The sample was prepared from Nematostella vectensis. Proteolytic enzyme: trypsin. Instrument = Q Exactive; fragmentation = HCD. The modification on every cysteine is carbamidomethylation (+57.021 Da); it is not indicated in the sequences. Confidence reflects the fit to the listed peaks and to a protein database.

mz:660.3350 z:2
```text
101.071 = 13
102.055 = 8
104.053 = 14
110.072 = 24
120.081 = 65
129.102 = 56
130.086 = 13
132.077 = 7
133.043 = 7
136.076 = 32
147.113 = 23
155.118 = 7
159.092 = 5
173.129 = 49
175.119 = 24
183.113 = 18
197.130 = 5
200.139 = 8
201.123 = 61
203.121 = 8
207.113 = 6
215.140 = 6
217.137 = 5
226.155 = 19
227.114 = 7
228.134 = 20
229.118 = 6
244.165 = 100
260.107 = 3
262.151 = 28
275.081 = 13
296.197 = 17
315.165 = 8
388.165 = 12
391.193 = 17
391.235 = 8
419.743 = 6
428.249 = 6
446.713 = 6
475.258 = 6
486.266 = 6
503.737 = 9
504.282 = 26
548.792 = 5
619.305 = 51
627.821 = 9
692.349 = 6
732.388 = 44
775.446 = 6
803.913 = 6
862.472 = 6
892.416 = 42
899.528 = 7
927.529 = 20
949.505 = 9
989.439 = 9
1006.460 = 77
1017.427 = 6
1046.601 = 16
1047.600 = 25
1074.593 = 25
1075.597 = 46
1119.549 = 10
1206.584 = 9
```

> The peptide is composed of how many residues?
It has 11 residues.

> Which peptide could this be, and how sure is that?
LSINCLDIESR 99%

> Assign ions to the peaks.
y8 1006.460 | b2 201.123 | y5 619.305 | a2 173.129 | y6 732.388 | y7 892.416 | y2 262.151 | y4 504.282 | y1 175.119 | IN internal 228.134 | b2-H2O 183.113 | y3 391.193 | b3-H2O 296.197 | NC internal 275.081 | INC internal 388.165 | y9 1119.549 | y8++ 503.737 | y10 1206.584 | y8-NH3 989.439 | SIN internal 315.165 | IN-CO internal 200.139 | E immonium 102.055 | C(cam) immonium 133.043 | y4-H2O 486.266 | b4 428.249 | LD internal 229.118 | y7++ 446.713

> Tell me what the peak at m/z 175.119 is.
The peak at m/z 175.119 is assigned to y1, which represents the last residue (R), charge 1+.